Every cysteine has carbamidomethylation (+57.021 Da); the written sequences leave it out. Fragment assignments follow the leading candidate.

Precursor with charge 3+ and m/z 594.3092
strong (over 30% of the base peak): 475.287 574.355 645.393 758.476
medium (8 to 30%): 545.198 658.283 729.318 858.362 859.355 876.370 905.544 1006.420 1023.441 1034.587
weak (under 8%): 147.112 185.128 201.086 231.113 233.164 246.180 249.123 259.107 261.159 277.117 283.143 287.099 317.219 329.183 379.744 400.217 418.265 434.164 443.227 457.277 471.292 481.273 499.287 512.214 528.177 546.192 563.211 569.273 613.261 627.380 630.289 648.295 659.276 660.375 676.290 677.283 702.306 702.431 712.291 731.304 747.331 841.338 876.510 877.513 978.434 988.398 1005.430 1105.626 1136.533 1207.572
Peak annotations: 147.112 -> y1 +K, 246.180 -> y2 +V, 317.219 -> y3 +A, 418.265 -> y4 +T, 475.287 -> y5 +G, 574.355 -> y6 +V, 645.393 -> y7 +A, 758.476 -> y8 +I, 379.744 -> y8²⁺, 905.544 -> y9 +F, 1034.587 -> y10 +E, 1105.626 -> y11 +A, 277.117 -> b2 +EF, 563.211 -> b5 +GND, 676.290 -> b6 +I, 747.331 -> b7 +A, 876.370 -> b8 +E, 1023.441 -> b9 +F, 1136.533 -> b10 +I, 1207.572 -> b11 +A, 457.277 -> y5-H2O, 627.380 -> y7-H2O, 259.107 -> b2-H2O, 545.198 -> b5-H2O, 658.283 -> b6-H2O, 729.318 -> b7-H2O, 858.362 -> b8-H2O, 859.355 -> b8-NH3, 1005.430 -> b9-H2O, 1006.420 -> b9-NH3, 249.123 -> a2, 648.295 -> a6, 185.128 -> internal-IA, 201.086 -> internal-AE, 233.164 -> internal-FI-CO, 261.159 -> internal-FI, 287.099 -> internal-GND, 329.183 -> internal-AVGT, 434.164 -> internal-FGND
Matches:
1. EFGNDIAEFIAVGTAVK, probability 0.99
Intensity explained: 86%
Species: Ferrimicrobium acidiphilum

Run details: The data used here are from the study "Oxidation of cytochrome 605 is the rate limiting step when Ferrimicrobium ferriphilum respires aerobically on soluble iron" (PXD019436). Organism(s): Ferrimicrobium acidiphilum DSM 19497. Sample conditions: strain: DSM 19497; material: cells. Digested with trypsin. Acquisition: HCD on Orbitrap Fusion.